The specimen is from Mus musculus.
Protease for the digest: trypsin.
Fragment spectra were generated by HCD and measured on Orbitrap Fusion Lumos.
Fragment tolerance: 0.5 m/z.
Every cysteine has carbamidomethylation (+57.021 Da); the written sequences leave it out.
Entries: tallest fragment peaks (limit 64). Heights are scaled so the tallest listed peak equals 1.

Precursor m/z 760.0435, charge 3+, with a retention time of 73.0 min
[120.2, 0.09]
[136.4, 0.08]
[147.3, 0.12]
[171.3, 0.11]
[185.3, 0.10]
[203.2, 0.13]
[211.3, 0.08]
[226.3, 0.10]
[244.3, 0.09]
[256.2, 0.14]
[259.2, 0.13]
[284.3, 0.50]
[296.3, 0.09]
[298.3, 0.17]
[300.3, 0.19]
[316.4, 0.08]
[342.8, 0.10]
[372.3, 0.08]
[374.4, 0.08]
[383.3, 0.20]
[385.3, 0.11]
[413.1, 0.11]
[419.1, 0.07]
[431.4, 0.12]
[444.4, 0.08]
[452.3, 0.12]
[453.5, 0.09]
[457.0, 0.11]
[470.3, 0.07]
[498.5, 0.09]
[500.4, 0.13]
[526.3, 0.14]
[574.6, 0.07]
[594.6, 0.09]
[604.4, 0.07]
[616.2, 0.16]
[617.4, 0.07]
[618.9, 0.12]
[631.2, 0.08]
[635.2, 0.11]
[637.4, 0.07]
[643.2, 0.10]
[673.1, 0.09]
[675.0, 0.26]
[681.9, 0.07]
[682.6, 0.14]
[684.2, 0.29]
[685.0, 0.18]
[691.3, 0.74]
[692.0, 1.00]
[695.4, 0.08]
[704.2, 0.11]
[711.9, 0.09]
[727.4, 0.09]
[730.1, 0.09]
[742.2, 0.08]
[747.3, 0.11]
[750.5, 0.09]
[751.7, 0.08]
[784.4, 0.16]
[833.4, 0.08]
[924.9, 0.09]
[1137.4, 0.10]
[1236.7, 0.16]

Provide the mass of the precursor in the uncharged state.
Neutral mass = 3 × (m/z − 1.00728) = 2277.109 Da.

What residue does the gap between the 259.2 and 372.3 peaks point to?
The match is leucine or isoleucine (L/I): gap 113.1, residue mass 113.1.

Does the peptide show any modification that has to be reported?
No, none to report.

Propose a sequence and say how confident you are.
EELPSDLLPPTSSPMPSPMPR
Match confidence: 99%
Lower-ranked matches: nothing close

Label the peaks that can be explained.
y6++ 342.8; y8++ 457.0; y11++ 594.6; y12++ 643.2; y13++ 691.3; b2+ 259.2; b3+ 372.3; b7+ 784.4; y3-H2O+ 385.3; b13-H2O++ 675.0; y4+ or y9++ 500.4; b13++ or y6+ 684.2

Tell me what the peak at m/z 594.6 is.
It is y11++ at m/z 594.6: the last 11 residues (TSSPMPSPMPR), charge 2+.

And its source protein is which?
Isoform 4 of Microtubule-associated protein 4 (Map4, P27546-4), residues 322 to 342 (other genes whose proteins hold it: 1).